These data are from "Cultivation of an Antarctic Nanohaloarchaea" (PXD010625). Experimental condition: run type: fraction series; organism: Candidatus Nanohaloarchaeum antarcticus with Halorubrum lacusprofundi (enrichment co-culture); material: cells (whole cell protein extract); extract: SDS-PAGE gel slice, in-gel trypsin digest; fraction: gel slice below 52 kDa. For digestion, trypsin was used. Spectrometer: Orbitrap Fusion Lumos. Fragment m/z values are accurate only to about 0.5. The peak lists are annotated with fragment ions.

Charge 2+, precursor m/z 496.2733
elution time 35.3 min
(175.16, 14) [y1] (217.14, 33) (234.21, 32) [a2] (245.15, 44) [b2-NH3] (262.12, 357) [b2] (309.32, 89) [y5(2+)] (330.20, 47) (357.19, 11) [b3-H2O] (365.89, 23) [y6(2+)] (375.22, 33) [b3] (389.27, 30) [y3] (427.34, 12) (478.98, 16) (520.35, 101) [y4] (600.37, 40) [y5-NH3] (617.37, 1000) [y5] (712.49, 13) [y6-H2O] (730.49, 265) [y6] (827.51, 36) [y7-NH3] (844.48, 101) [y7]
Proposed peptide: FNLPMTLR
Confidence: 0.99
Alternatives: none found
Mods: none
Monoisotopic mass: 990.5321 Da
Error: -0.0 ppm
Explained intensity: 95%
Bonds covered: 6 of 7
Observed mass: 990.532 Da
Residues the ladder does not order: T6-L7